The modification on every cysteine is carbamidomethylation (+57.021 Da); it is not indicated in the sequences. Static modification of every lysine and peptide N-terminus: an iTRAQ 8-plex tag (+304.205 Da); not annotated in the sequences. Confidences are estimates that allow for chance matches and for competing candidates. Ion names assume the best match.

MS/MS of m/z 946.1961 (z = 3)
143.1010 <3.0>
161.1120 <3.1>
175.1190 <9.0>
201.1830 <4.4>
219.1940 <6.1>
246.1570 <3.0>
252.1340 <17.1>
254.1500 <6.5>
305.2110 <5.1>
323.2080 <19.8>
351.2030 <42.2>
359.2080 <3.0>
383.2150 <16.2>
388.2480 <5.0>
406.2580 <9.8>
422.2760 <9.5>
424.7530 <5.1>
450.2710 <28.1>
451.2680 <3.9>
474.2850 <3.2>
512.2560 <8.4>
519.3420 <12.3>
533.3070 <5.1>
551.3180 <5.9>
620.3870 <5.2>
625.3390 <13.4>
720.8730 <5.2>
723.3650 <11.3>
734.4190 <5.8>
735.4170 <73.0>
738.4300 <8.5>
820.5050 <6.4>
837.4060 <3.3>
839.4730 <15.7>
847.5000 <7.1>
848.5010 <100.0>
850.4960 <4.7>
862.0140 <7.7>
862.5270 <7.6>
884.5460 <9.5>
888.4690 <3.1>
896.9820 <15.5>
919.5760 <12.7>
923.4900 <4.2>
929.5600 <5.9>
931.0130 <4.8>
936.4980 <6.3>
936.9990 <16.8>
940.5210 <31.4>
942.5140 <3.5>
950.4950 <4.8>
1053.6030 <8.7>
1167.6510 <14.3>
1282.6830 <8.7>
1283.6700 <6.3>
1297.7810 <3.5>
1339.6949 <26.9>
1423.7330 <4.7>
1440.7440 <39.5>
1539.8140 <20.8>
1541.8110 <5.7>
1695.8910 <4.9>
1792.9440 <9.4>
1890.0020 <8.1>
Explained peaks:
m/z 175.1190: y1
m/z 246.1570: y2
m/z 252.1340: internal PPG
m/z 254.1500: internal PGV
m/z 305.2110: cleaved tag
m/z 351.2030: internal VPPG
m/z 383.2150: y3
m/z 406.2580: b1
m/z 450.2710: internal PPGVV
m/z 512.2560: y4
m/z 519.3420: b2
m/z 551.3180: internal PPGVVT
m/z 620.3870: b3
m/z 625.3390: y5
m/z 720.8730: y13^2
m/z 735.4170: b4
m/z 738.4300: y6
m/z 820.5050: a5
m/z 839.4730: y7
m/z 848.5010: b5
m/z 888.4690: y17-NH3^2
m/z 896.9820: y17^2
m/z 923.4900: y8-NH3
m/z 929.5600: b6-H2O
m/z 936.4980: y18-H2O^2
m/z 936.9990: y18-NH3^2
m/z 940.5210: y8
m/z 1053.6030: y9
m/z 1167.6510: y10
m/z 1282.6830: y11
m/z 1297.7810: b10
m/z 1339.6949: y12
m/z 1423.7330: y13-NH3
m/z 1440.7440: y13
m/z 1539.8140: y14
m/z 1695.8910: y16
m/z 1792.9440: y17
m/z 1890.0020: y18
Suggested sequence: TITDLVPPGVVTGDNLTTLLEHAR (confidence 0.99)
Molecular formula: C118[13C]7H210N33[15N]O40; Calculated monoisotopic mass: 2835.5649 Da; Matched intensity: 79%; Backbone bonds with an ion: 22 of 23; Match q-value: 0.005; Source protein: Fructose-bisphosphate aldolase (PTTT1_LOCUS17934, A0A8J9S555); Taxon: Phaeodactylum tricornutum; Termini: one end was not made by the enzyme; Order not shown by the fragments: G9-V10

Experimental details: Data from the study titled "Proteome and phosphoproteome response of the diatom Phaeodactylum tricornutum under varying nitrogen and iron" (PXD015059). Material from Phaeodactylum tricornutum was analysed. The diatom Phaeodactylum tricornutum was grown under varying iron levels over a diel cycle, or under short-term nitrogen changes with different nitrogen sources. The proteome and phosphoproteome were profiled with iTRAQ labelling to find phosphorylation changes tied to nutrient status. The sample: material: cells. The enzyme used for digestion was trypsin. The instrument in this experiment was LTQ Orbitrap Velos.